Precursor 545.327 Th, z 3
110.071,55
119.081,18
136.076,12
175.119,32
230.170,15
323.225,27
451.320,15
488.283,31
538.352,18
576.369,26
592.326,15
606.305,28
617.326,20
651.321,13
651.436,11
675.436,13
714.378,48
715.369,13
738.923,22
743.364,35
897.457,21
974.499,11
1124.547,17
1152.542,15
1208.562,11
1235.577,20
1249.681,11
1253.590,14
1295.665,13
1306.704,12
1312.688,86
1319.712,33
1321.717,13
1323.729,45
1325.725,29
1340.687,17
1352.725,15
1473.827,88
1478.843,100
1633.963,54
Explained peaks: y1 +R (175.12), y6 (651.32), y8 +FV (897.46), precursor (1633.96), immonium Y (136.08)
First choice: (tmtpro)-K(tmtpro)FVGAANYR, 90%
Mods: a TMTpro tag on the N-terminus and a TMTpro tag on K1 | Chemical formula: C63[13C]14H122N16[15N]4O18 | Theoretical neutral mass: 1632.9597 Da | Explained intensity: 12% | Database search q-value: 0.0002 | Precursor neutral mass: 1632.959 Da | Order not shown by the fragments: F2-V3, G4-Y8

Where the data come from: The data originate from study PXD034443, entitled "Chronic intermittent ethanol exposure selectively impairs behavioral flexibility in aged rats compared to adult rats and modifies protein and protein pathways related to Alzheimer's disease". Species sampled: Rattus norvegicus. Sample details: material: hippocampus; time: young adult (8 weeks old at start); tmt mix: ethanol gavage and water gavage rats; fraction: 21. Protein cleavage by trypsin. Measurements were performed with Q Exactive HF as the instrument.